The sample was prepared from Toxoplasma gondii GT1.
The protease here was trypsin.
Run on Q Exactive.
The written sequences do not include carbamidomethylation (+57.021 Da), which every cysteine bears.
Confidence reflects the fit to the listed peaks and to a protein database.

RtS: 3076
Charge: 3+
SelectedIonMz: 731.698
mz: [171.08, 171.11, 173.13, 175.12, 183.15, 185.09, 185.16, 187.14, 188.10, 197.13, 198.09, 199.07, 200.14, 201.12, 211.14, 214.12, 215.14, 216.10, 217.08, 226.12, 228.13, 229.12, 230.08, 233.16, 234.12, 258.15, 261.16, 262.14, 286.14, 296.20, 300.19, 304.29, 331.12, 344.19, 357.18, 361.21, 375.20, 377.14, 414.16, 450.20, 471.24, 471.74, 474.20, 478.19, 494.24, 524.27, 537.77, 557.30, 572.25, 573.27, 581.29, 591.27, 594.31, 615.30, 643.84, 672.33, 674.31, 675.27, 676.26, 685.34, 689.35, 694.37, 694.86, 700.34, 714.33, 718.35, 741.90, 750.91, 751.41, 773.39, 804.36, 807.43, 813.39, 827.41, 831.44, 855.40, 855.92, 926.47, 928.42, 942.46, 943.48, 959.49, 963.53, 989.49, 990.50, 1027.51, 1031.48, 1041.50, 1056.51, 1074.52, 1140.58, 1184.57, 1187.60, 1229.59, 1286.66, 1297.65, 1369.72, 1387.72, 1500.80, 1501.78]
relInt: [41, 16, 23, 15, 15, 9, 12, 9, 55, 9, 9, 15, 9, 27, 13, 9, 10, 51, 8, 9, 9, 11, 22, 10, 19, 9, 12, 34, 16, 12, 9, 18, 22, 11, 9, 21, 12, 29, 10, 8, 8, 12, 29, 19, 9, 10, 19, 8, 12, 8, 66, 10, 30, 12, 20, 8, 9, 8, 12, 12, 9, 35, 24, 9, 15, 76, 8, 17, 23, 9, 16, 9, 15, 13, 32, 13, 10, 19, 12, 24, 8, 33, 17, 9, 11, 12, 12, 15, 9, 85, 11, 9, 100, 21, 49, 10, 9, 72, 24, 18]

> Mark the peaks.
y2 +DK 262.14, y3 +V 361.21, y4 +Y 524.27, y5 +G 581.29, y6 +H 718.35, y7 +L 831.44, y8 +Q 959.49, y9 +D 1074.52, y9++ 537.77, y10 +I 1187.60, y10++ 594.31, y11 +V 1286.66, y11++ 643.84, y12 +T 1387.72, y12++ 694.37, y13 +L 1500.80, y13++ 750.91, y17++ 989.49, b2 +NT 216.10, y6-H2O 700.34, y8-NH3 942.46, y8-H2O++ 471.24, y8-NH3++ 471.74, y9-H2O 1056.51, y12-H2O 1369.72, y13-H2O++ 741.90, b2-H2O 198.09, b2-NH3 199.07, b4-H2O 414.16, b6-H2O 675.27, b6-NH3 676.26, a2 188.10, int(TV-CO) 173.13, int(LT-CO) 187.14, int(LT-H2O) 197.13, int(TV) 201.12, int(LT) 215.14, int(TD) 217.08, int(ID) 229.12, int(DN) 230.08, int(FL-CO) 233.16, int(FL) 261.16, int(TDN) 331.12, int(IDQ) 357.18, int(NFL) 375.20, int(DNF) 377.14, int(TDNF) 478.19, int(DQLH) 494.24, y13++ isotope 751.41

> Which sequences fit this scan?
{"NTTDNFLTVIDQLHGYVDK": "99%"}

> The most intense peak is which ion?
The peak at m/z 1187.60 belongs to y10, i.e. the last 10 residues (IDQLHGYVDK), charge 1+.